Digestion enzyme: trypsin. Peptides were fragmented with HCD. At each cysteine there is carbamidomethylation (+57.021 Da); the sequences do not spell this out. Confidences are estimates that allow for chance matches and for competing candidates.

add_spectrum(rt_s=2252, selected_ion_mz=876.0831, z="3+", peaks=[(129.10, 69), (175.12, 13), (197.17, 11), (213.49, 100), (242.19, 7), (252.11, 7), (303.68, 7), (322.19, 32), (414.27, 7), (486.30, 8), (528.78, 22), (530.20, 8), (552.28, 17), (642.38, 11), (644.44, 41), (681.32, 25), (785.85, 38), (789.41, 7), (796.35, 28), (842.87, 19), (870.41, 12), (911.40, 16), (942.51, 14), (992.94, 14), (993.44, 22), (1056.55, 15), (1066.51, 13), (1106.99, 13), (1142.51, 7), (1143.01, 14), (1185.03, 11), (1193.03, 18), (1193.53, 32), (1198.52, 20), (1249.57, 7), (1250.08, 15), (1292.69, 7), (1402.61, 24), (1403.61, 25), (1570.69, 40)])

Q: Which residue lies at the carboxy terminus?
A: Arginine, symbol R.

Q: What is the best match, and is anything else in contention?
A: KLTALDYHNPAGFNCKDETEFR
Estimated confidence: 99%
Close rivals: none

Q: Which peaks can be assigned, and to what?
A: 175.12 y1, 322.19 y2, 552.28 y4, 681.32 y5, 796.35 y6, 1198.52 y9, 1402.61 y11, 1570.69 y13, 785.85 y13++, 842.87 y14++, 911.40 y15++, 992.94 y16++, 1106.99 y18++, 1142.51 y19++, 1193.03 y20++, 1249.57 y21++, 242.19 b2, 414.27 b4, 642.38 b6, 942.51 b8, 1056.55 b9, 528.78 b9++, 870.41 parent-NH3+++, 252.11 int(HN), 530.20 int(DYHN), 993.44 y16++ iso1, 1143.01 y19++ iso1, 1193.53 y20++ iso1, 1250.08 y21++ iso1, 1403.61 y11 iso1

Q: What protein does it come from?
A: RNA transcription, translation and transport factor protein (RTRAF, Q9Y224, Homo sapiens), residues 5 to 26.

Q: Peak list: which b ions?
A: b2, b4, b6, b8 and b9.